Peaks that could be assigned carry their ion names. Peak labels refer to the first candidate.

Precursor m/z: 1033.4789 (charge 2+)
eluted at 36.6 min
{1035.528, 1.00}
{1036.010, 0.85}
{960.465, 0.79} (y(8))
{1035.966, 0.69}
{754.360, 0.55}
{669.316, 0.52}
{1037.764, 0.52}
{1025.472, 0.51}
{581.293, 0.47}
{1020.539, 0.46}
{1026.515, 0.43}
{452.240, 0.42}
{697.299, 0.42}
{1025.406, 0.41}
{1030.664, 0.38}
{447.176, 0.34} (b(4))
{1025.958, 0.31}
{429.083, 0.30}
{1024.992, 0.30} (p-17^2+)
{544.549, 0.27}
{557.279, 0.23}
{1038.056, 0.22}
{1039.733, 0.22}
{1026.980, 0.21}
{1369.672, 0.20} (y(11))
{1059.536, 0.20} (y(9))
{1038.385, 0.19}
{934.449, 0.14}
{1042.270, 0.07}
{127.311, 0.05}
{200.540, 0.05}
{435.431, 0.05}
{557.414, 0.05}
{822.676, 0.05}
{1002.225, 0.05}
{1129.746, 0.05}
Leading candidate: TSEELHYFVQNHFTSAR, high
PTMs: none; Chemical formula: C92H132N26O29; Precursor mass error: -10.7 ppm; Cleavages seen: 4 of 16; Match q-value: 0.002; Residues whose order the peaks leave open: T1-E4, L5-H6, Y7-F8, Q10-R17

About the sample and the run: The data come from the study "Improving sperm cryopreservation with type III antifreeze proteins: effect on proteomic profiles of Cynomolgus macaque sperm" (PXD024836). Protein digestion was performed with trypsin. Source instrument: timsTOF Pro.